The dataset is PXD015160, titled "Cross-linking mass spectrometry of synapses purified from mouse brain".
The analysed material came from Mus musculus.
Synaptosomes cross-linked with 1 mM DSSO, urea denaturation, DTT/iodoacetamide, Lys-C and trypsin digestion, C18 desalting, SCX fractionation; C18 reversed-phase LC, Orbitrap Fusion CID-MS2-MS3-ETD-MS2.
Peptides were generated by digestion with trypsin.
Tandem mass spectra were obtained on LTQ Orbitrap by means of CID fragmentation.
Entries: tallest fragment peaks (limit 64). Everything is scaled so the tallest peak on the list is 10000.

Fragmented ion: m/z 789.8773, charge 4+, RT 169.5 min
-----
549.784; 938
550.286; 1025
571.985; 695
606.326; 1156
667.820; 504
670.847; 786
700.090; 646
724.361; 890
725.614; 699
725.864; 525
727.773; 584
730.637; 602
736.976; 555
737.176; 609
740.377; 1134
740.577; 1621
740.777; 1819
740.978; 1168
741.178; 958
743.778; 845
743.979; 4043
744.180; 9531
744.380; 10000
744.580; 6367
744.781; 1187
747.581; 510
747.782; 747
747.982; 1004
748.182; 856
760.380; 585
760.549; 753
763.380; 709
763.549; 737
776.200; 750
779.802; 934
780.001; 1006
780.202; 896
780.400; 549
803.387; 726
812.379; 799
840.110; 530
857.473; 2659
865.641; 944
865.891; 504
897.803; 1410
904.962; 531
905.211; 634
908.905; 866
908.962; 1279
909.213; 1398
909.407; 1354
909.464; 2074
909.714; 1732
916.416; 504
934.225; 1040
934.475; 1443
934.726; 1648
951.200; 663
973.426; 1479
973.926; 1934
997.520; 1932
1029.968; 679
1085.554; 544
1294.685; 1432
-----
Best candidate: no reliable match
Observed mass: 3155.480 Da